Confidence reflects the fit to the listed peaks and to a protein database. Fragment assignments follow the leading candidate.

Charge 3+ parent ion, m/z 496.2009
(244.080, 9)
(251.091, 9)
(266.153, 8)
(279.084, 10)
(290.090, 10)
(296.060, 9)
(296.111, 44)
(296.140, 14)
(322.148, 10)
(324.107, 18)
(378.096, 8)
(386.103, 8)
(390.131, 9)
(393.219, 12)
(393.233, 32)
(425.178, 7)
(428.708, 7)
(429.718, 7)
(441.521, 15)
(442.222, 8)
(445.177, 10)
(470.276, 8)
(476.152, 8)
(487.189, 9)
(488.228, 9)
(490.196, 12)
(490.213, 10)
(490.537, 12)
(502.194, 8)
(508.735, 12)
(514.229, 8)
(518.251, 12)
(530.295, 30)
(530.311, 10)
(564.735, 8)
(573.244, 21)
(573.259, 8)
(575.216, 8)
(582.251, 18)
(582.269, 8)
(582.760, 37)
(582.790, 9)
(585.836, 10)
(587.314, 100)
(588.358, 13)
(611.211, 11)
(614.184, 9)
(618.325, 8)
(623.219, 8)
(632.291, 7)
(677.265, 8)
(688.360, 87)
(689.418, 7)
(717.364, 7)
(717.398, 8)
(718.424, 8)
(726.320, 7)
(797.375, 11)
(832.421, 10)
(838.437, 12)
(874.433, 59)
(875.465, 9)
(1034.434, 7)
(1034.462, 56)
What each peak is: y(3) at 393.219, y(4) at 530.295, y(5) at 587.314, y(6) at 688.360, y(8) at 874.433, y(9) at 1034.434, y(10)++ at 582.251, b(2) at 324.107, y(8)-H2O++ at 428.708, y(9)-H2O++ at 508.735, y(10)-H2O++ at 573.244, a(2) at 296.111, precursor-H2O+++ at 490.196, precursor-NH3+++ at 490.537, TGH internal at 296.140, EC[Carbamidomethyl]GE internal at 476.152
Best hit: C[Carbamidomethyl]YEC[Carbamidomethyl]GETGHFAR (0.99)
Formula: C61H87N19O21S2; Matched intensity: 47%; Backbone bonds with an ion: 7 of 11

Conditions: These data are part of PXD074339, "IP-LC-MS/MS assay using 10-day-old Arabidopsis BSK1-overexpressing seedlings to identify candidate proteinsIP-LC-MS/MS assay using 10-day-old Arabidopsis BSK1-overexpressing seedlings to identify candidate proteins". The biological material was derived from Arabidopsis thaliana. The sample: material: seedlings; time: 10 days; extract: anti-GFP immunoprecipitation. The proteins underwent trypsin digestion. Mass spectrometer timsTOF Pro, fragmentation CID.